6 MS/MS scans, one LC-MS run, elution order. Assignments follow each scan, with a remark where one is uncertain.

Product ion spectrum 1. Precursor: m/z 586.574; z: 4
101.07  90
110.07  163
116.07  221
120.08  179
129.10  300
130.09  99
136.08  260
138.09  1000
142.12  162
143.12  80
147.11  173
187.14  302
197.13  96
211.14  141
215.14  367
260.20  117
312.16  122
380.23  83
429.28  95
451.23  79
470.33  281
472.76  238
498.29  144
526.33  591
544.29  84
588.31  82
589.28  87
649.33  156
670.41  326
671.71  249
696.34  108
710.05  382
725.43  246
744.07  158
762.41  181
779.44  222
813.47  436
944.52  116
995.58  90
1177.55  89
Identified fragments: {"y1 +K": 147.11, "y4 +PGK": 429.28, "y5 +P": 526.33, "y7 +AQ": 725.43, "y19^3": 671.71, "y20^3 +D": 710.05, "b2 +LT": 215.14, "b13^2": 696.34, "y1-H2O": 129.10, "y1-NH3": 130.09, "b2-H2O": 197.13, "b3-H2O": 312.16, "a2": 187.14, "internal-PPGK": 380.23, "imm Q": 101.07, "imm H": 110.07}
What it could be:
1) LTDPNDLLHSGVEIIAQPPGKK selected as M+1 [0.90]

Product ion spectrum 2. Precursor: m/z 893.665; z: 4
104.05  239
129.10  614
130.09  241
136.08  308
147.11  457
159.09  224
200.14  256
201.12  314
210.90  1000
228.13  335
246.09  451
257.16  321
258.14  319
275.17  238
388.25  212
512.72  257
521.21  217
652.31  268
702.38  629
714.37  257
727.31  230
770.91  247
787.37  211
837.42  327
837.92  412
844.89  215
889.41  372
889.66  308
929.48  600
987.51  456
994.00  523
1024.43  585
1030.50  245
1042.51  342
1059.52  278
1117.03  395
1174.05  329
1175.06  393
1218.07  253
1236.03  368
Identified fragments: {"y1 +K": 147.11, "y2 +Q": 275.17, "y3 +L": 388.25, "y6 +NEA": 702.38, "y9 +GDL": 987.51, "y15^2": 837.42, "y17^2 +AL": 929.48, "y18^2 +E": 994.00, "y19^2 +M": 1059.52, "y20^2 +D": 1117.03, "y21^2 +N": 1174.05, "b6": 652.31, "b10": 1024.43, "b10^2": 512.72, "b14^2": 727.31, "b23^2": 1236.03, "y1-H2O": 129.10, "y1-NH3": 130.09, "y2-H2O": 257.16, "y2-NH3": 258.14, "b5-H2O": 521.21, "internal-LN-CO": 200.14, "internal-LS": 201.12, "internal-LN": 228.13, "imm M": 104.05, "y15^2+i": 837.92}
What it could be:
1) ESANHIAEGDLSNDMEALNSKDELGDLNEALQK selected as M+1 [0.85]
2) something else [0.15]

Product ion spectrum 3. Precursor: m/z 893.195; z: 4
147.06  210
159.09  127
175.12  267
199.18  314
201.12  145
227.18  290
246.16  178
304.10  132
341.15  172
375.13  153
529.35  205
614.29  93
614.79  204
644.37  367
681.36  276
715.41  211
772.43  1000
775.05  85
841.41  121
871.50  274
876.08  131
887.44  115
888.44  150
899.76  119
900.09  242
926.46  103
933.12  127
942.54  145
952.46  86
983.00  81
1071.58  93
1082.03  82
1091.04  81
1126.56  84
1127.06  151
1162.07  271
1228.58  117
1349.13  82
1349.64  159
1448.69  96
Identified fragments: {"y1 +R": 175.12, "y2 +A": 246.16, "y5 +GLL": 529.35, "y6 +N[+0.9840]": 644.37, "y7 +A": 715.41, "y8 +G": 772.43, "y9 +V": 871.50, "y10 +A": 942.54, "y11 +E": 1071.58, "b2 +IL": 227.18, "b17^2": 926.46, "b18^2 +L": 983.00, "b20^2 +SE": 1091.04, "b21^2 +A": 1126.56, "b22^2 +A": 1162.07, "b22^3": 775.05, "b24^3 +C[+71.0371]E": 876.08, "b25^2 +A": 1349.13, "b25^3": 899.76, "y28-NH3^2": 1448.69, "b20-H2O^2": 1082.03, "a2": 199.18, "parent-NH3^4": 888.44, "internal-LS": 201.12, "internal-C[+71.0371]E": 304.10, "internal-AC[+71.0371]E": 375.13, "b25^3+i": 900.09, "b21^2+i": 1127.06, "b25^2+i": 1349.64}
What it could be:
1) ILTETPGTYHHSVMVANLSEAAC[+71.0371]EAVGAN[+0.9840]GLLAR selected as M+2 [0.90]

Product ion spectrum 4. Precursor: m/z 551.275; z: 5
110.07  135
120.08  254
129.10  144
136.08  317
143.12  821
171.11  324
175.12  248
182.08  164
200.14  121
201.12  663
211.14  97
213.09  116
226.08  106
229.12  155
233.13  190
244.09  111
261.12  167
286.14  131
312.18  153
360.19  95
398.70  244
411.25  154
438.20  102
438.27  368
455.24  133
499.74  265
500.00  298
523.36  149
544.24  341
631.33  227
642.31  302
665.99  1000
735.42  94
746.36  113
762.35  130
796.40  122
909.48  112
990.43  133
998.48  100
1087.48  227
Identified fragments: {"y1 +R": 175.12, "y2 +H": 312.18, "y3 +V": 411.25, "y5 +GY": 631.33, "y6 +D": 746.36, "y7^2 +E": 438.20, "y8 +D": 990.43, "y9 +P": 1087.48, "y9^2": 544.24, "y13^2": 762.35, "y17^2": 998.48, "y17^3": 665.99, "b2 +GL": 171.11, "b3 +D": 286.14, "b6 +IEN": 642.31, "a2": 143.12, "internal-LD-CO": 201.12, "internal-LP": 211.14, "internal-PD": 213.09, "internal-EN-H2O": 226.08, "internal-LD": 229.12, "internal-PY-CO": 233.13, "internal-EN": 244.09, "internal-PY": 261.12, "internal-PYV": 360.19, "imm H": 110.07, "imm Y": 136.08}
What it could be:
1) GLDIENLPYVIHADIPDEDGYVHR selected as M+2 [0.99]

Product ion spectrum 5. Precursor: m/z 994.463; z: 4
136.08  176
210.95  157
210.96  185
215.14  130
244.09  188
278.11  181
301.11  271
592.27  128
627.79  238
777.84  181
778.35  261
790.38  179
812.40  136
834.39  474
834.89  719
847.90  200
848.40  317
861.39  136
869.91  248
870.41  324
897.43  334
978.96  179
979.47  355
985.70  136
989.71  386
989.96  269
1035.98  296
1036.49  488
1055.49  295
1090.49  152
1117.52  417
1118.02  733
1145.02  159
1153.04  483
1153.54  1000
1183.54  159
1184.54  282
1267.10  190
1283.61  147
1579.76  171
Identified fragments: {"y7": 812.40, "y10 +EGW": 1184.54, "y11 +V": 1283.61, "y15": 1579.76, "y15^2": 790.38, "y16^2 +D": 847.90, "y17^2 +V": 897.43, "y18^2 +Y": 978.96, "y19^2 +N": 1035.98, "y20^2 +Y": 1117.52, "y21^2 +A": 1153.04, "b10": 1183.54, "b10^2": 592.27, "b11^2 +A": 627.79, "b14^2 +GEN": 777.84, "b15^2 +I": 834.39, "b16^2 +A": 869.91, "b16-NH3^2": 861.39, "a2": 215.14, "internal-EN": 244.09, "internal-YN": 278.11, "internal-GEN": 301.11, "imm Y": 136.08, "b14^2+i": 778.35, "b15^2+i": 834.89, "y16^2+i": 848.40, "b16^2+i": 870.41, "y18^2+i": 979.47, "y19^2+i": 1036.49, "y20^2+i": 1118.02, "y21^2+i": 1153.54}
What it could be:
1) LEEGHVDFQQAGENIAYNYVDGPAAVEGWLNSEGHR selected as M+3 [0.90]

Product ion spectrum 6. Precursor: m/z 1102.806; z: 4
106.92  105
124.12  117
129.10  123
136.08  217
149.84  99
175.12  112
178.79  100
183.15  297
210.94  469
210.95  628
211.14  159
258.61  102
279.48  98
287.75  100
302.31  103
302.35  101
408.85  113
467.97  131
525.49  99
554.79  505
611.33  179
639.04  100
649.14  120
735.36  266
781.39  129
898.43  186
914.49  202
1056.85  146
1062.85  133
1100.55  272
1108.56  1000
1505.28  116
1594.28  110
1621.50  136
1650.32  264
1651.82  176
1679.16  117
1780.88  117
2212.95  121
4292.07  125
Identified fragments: {"y1 +R": 175.12, "y7": 735.36, "y8 +Y": 898.43, "y10 +PI": 1108.56, "y10^2": 554.79, "y11^2 +L": 611.33, "b9": 914.49, "b15^2": 781.39, "b28^3": 1062.85, "b29^2 +L": 1650.32, "b29^3": 1100.55, "b2-NH3": 211.14, "imm Y": 136.08}
What it could be:
1) VKESATALNPSMFQGLYLQDQM[Oxidation]LKDPTYLPIYGSSELSR selected as M+1 [0.55]
2) something else [0.45]

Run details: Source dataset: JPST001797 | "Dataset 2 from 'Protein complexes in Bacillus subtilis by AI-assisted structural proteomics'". The material is from Bacillus subtilis subsp. subtilis str. 168. In-cell DSSO crosslinking, lysis, insoluble debris fraction, tryptic digestion, SCX enrichment/fractionation then peptide SEC; LC-MS/MS on Q Exactive HF with Ultimate 3000 UHPLC. Conditions of this sample: strain: 168; material: cell debris (insoluble fraction); treatment: in-cell crosslinking with DSSO; fraction: SCX 7. The digestion used trypsin. Spectra from Q Exactive HF.